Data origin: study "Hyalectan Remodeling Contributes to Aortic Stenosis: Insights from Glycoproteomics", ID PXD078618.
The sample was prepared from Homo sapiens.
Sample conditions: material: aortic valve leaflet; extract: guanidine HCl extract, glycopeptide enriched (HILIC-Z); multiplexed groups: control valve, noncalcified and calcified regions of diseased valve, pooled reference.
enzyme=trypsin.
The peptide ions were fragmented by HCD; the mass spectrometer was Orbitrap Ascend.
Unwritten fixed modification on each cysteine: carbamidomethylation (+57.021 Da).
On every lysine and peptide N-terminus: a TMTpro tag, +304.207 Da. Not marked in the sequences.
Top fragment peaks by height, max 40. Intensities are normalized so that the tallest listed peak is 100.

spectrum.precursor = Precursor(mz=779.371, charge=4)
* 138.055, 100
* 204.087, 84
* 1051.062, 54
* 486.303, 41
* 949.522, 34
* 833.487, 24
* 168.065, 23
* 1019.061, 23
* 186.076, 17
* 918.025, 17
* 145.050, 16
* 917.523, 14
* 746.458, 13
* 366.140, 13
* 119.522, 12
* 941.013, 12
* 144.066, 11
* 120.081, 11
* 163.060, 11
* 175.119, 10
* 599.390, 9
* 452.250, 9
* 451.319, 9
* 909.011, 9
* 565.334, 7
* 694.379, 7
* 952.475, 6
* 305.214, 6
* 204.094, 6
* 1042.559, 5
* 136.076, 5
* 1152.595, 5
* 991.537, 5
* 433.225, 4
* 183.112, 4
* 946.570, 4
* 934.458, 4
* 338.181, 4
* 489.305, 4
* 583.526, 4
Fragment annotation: immonium F at 120.081, oxonium HexNAc fragment at 138.055, oxonium HexNAc fragment at 144.066, oxonium HexNAc-2H2O at 168.065, y1 at 175.119, oxonium HexNAc-H2O at 186.076, oxonium HexNAc at 204.087, cleaved tag at 305.214, oxonium HexHexNAc at 366.140, b1 at 452.250, y4 at 486.303, b2 at 565.334, y5 at 599.390, b3 at 694.379, y6 at 746.458, y7 at 833.487, b6-H2O at 934.458, y8 at 946.570, Y0^2 at 949.522, b6 at 952.475, Y1^2 at 1051.062, b8 at 1152.595
Sequences that fit:
- M(ox)IEN(HexNAc2Hex5)GSLSFLPTLR - good
PTMs: oxidation on M1 and an N-glycan of composition HexNAc2Hex5 on N4 | Elemental formula: C124[13C]7H217N21[15N]2O60S | Calculated monoisotopic mass: 3113.4532 Da | Intensity explained: 75% | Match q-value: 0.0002 | Protein match: Biglycan (BGN, P21810) | Position in protein: 267-280